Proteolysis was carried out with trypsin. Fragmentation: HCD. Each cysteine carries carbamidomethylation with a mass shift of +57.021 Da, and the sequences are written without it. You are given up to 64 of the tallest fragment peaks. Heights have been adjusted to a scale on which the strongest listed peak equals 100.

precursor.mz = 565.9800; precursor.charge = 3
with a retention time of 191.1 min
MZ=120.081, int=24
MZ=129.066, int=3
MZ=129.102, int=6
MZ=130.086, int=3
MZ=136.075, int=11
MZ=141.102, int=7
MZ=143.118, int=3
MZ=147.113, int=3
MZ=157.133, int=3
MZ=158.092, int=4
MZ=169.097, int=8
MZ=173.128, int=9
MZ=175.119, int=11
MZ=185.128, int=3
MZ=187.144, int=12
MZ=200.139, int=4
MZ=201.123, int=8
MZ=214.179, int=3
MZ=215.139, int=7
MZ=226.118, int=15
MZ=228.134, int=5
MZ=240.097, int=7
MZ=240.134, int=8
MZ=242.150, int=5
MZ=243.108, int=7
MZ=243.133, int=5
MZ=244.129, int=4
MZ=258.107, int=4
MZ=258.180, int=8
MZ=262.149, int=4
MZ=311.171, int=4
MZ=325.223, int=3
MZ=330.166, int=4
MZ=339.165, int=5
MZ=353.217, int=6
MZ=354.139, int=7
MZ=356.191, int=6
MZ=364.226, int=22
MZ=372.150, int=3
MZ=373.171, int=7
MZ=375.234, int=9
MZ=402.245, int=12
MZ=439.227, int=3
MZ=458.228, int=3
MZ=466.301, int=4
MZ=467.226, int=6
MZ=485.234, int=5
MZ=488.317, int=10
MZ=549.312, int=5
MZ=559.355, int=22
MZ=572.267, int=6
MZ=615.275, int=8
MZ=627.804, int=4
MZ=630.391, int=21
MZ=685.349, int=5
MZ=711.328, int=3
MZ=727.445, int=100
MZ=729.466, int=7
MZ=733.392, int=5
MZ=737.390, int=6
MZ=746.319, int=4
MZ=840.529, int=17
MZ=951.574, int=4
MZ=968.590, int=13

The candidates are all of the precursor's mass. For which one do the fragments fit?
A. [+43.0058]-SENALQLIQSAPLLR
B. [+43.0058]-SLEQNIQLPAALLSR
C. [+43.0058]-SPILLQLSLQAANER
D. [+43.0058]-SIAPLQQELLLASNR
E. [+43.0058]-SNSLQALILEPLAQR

The answer is [+43.0058]-SLEQNIQLPAALLSR, option B.

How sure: very high, 99%
Interpreted peaks:
141.10  int(PA-CO)
157.13  int(AL-CO)
158.09  y1-NH3
169.10  int(PA)
173.13  int(LS-CO)
175.12  y1
185.13  int(AL)
200.14  int(NI-CO)
201.12  int(LS)
215.14  int(LE-CO)
226.12  b2-H2O
228.13  int(NI)
240.10  int(EQ-H2O)
240.13  int(PAA)
242.15  int(IQ)
243.11  int(QN)
243.13  int(LE)
244.13  b2
258.11  int(EQ)
262.15  y2
353.22  int(LPAA)
354.14  int(EQN-H2O)
356.19  int(QNI)
364.23  y7++
372.15  int(EQN)
373.17  b3
375.23  y3
466.30  int(PAALL)
485.23  int(LEQN)
488.32  y4
559.36  y5
615.28  b5
630.39  y6
711.33  b6-NH3
727.45  y7
840.53  y8
968.59  y9